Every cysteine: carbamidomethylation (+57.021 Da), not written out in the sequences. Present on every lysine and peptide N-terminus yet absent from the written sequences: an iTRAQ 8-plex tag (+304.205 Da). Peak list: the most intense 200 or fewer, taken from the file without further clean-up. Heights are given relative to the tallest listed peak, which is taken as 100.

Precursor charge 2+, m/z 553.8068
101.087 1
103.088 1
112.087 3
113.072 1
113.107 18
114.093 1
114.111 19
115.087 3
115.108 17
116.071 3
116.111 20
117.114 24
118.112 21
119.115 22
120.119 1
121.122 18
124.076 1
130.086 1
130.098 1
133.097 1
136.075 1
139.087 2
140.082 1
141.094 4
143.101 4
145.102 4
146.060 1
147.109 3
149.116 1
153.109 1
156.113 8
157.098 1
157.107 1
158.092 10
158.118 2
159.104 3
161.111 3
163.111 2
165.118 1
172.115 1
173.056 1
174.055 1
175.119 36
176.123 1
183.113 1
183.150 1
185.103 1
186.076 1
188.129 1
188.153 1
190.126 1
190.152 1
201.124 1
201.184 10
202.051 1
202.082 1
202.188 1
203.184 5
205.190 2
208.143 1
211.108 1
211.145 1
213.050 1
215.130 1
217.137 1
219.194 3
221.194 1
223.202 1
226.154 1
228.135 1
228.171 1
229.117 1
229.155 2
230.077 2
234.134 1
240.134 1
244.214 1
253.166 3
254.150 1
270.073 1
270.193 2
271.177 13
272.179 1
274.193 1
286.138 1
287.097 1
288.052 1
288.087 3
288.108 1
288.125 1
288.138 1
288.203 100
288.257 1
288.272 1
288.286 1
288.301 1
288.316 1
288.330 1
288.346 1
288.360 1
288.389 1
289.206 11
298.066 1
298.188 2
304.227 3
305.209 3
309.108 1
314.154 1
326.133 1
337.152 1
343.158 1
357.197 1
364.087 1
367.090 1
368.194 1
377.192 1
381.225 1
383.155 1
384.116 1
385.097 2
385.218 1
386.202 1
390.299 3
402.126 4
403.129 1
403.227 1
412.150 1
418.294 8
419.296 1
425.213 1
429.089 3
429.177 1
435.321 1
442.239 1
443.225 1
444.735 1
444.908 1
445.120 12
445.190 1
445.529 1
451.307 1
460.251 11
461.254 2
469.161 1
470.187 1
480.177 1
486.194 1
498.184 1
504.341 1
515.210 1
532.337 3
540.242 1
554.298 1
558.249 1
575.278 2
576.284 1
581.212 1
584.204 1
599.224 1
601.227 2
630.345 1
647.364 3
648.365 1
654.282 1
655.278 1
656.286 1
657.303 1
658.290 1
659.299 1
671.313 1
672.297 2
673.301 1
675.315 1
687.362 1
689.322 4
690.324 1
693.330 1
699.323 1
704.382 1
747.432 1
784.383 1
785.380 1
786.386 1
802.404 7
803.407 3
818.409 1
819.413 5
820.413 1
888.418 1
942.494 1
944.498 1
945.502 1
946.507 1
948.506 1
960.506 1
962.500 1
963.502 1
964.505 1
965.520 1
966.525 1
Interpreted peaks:
175.119 → y1 +R
288.203 → y2 +L
403.227 → y3 +D
460.251 → y4 +G
575.278 → y5 +D
689.322 → y6 +N
418.294 → b1 +I
532.337 → b2 +N
647.364 → b3 +D
704.382 → b4 +G
819.413 → b5 +D
157.107 → y1-H2O
158.092 → y1-NH3
270.193 → y2-H2O
271.177 → y2-NH3
385.218 → y3-H2O
386.202 → y3-NH3
442.239 → y4-H2O
443.225 → y4-NH3
558.249 → y5-NH3
671.313 → y6-H2O
672.297 → y6-NH3
630.345 → b3-NH3
687.362 → b4-NH3
390.299 → a1
504.341 → a2
173.056 → DG internal
201.124 → DL-CO internal
202.082 → ND-CO internal
229.117 → DL internal
230.077 → ND internal
286.138 → GDL internal
287.097 → NDG internal
288.087 → DGD internal
402.126 → NDGD internal
112.087 → imm. R-NH3
305.209 → cleaved tag
113.107 → tag reporter
114.111 → tag reporter
115.108 → tag reporter
116.111 → tag reporter
117.114 → tag reporter
118.112 → tag reporter
119.115 → tag reporter
120.119 → tag reporter
121.122 → tag reporter
176.123 → y1 13C
272.179 → y2-NH3 13C
403.129 → NDGD internal 13C
419.296 → b1 13C
461.254 → y4 13C
576.284 → y5 13C
648.365 → b3 13C
673.301 → y6-NH3 13C
690.324 → y6 13C
820.413 → b5 13C
Call: INDGDLR [high]
PTMs: only the fixed ones; Calculated mass: 1105.6034 Da; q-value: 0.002; Neutral mass: 1105.599 Da; Residues whose order the peaks leave open: none

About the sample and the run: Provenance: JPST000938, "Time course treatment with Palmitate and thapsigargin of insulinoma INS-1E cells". Source species: Rattus rattus. Sample conditions: material: INS-1E insulinoma cells; strain: INS-1E. Digestion: trypsin. Acquisition: HCD on LTQ Orbitrap Velos.